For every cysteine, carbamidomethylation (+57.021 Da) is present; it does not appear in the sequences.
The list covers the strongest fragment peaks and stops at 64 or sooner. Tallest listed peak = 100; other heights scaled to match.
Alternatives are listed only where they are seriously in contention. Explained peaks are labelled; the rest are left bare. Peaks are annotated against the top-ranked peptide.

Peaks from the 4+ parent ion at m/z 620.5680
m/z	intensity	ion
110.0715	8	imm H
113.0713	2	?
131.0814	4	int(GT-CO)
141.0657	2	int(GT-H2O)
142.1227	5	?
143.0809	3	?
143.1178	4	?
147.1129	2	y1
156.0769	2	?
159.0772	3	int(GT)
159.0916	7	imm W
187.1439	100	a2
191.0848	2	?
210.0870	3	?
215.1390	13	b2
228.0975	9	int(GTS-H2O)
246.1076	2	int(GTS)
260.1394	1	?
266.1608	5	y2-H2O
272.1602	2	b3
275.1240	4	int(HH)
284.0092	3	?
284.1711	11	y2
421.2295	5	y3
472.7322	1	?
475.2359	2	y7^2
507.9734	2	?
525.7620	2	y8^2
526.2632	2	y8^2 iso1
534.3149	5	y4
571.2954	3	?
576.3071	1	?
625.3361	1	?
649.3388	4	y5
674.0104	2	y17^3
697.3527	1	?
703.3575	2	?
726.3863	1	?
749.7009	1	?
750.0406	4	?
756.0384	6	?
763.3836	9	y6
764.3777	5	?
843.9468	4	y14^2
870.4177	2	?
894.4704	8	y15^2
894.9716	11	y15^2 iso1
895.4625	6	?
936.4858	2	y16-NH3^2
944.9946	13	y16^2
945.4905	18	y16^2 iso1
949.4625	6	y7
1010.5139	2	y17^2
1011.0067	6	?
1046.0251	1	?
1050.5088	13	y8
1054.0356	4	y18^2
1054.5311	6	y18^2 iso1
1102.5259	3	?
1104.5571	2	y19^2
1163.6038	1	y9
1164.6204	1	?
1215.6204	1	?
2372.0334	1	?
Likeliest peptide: TIGTSMTTGRPNVITWNDIHHK
Probability correct: 99%
Also possible: none in contention
PTMs: none
Elemental formula: C107H171N33O33S
Bond coverage: 16 of 21
Observed mass: 2478.243 Da

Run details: The sample analysed here came from Homo sapiens. The experiment used HCD for fragmentation.